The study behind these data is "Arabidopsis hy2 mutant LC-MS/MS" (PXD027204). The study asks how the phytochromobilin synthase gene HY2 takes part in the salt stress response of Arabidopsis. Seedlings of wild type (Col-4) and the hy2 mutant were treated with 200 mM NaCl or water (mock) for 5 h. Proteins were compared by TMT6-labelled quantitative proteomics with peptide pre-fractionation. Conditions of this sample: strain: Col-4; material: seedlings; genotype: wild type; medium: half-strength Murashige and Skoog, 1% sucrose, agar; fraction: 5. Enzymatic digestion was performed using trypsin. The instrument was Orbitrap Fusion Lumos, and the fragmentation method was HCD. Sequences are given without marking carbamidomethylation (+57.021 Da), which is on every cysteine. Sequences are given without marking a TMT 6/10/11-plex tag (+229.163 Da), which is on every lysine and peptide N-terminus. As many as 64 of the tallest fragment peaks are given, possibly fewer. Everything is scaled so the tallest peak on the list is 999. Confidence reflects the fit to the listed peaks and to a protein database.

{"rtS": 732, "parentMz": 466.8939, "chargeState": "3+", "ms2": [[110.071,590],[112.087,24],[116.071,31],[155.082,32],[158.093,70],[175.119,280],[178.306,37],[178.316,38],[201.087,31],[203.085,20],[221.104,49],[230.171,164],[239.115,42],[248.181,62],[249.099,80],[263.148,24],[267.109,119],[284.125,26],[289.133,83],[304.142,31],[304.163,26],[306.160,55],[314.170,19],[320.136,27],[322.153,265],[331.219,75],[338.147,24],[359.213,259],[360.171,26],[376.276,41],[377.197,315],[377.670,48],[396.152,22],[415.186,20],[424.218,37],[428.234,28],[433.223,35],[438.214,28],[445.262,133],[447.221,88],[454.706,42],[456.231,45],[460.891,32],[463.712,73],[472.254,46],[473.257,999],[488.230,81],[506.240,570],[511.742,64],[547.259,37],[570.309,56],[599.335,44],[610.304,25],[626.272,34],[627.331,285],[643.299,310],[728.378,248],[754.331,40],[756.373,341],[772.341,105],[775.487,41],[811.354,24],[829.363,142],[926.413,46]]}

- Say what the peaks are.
  - y1, 175.119
- y2, 306.160
- y3, 377.197
- y4, 506.240
- y5, 643.299
- y5++, 322.153
- y6, 772.341
- y7, 829.363
- y7++, 415.186
- y8, 926.413
- y8++, 463.712
- b1, 359.213
- b2, 473.257
- b3, 570.309
- b4, 627.331
- b5, 756.373
- b6++, 447.221
- b7++, 511.742
- b8++, 547.259
- y1-NH3, 158.093
- y2-NH3, 289.133
- y3-NH3, 360.171
- y4-H2O, 488.230
- y5-NH3, 626.272
- y6-H2O, 754.331
- y6-H2O++, 377.670
- y7-H2O, 811.354
- y8-H2O++, 454.706
- b2-NH3, 456.231
- b4-NH3, 610.304
- b6-H2O++, 438.214
- a1, 331.219
- a2, 445.262
- a4, 599.335
- a5, 728.378
- precursor-H2O+++, 460.891
- internal PG, 155.082
- internal EA, 201.087
- internal AM, 203.085
- internal EH-CO, 239.115
- internal EH-H2O, 249.099
- internal EH, 267.109
- internal PGE, 284.125
- internal HEA-H2O, 320.136
- internal HEA, 338.147
- internal EHE, 396.152
- immonium H, 110.071
- immonium R-NH3, 112.087
- intact tag, 230.171

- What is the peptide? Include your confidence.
  1) ENPGEHEAMR, probability 0.99

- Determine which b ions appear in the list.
  b1, b2, b3, b4, b5, b6, b7 and b8.